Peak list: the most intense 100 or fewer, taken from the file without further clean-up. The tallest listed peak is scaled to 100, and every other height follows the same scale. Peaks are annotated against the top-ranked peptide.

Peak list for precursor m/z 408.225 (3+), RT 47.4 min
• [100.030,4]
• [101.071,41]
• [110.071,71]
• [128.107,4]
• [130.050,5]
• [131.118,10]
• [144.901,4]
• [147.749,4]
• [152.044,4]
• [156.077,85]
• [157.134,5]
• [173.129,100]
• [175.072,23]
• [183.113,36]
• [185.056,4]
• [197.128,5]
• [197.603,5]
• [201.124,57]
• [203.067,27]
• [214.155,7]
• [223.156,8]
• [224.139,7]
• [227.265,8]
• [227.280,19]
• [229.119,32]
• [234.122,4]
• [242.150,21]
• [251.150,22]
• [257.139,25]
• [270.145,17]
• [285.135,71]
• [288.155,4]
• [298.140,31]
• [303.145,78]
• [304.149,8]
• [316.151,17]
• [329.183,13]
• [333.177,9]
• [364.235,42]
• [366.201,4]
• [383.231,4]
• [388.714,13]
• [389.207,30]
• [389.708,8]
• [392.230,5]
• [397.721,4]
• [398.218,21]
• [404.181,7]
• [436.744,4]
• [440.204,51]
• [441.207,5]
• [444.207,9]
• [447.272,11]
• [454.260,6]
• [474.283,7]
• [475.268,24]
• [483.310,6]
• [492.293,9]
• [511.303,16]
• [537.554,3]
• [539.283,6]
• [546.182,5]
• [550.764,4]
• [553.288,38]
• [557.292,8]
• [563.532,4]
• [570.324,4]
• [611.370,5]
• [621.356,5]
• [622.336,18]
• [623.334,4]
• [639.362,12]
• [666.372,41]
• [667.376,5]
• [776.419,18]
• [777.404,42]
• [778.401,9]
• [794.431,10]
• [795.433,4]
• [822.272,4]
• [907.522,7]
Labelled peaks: y1 = 156.077; y2 = 303.145; y3 = 440.204; y4 = 553.288; y5 = 666.372; y6 = 794.431; y6 2+ = 397.721; y7 = 907.522; y7 2+ = 454.260; b2 = 229.119; b3 = 316.151; b5 = 557.292; y2-H2O = 285.135; y6-NH3 = 777.404; y6-NH3 2+ = 389.207; b3-H2O = 298.140; b5-H2O = 539.283; a2 = 201.124; a3 = 288.155; int. DS-CO = 175.072; int. DS-H2O = 185.056; int. DS = 203.067; int. LQ-CO = 214.155; int. LH-CO = 223.156; int. LQ = 242.150; int. LH = 251.150; int. SLQ = 329.183; int. LLH = 364.235; int. LHF = 398.218; int. DSLQ = 444.207; int. QLLH = 492.293; int. LLHF = 511.303; Q immonium = 101.071; H immonium = 110.071; y2 13C = 304.149; y6-NH3 2+ 13C = 389.708; y3 13C = 441.207; y5 13C = 667.376; y6-NH3 13C = 778.401; y6 13C = 795.433
Candidate: LDSLQLLHFH
Match confidence: 0.50
Next best: LDSIQLLHFH (0.50)
The I/L forms fit the peaks equally well.

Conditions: Cleavage enzyme: trypsin. Spectra were acquired by HCD fragmentation.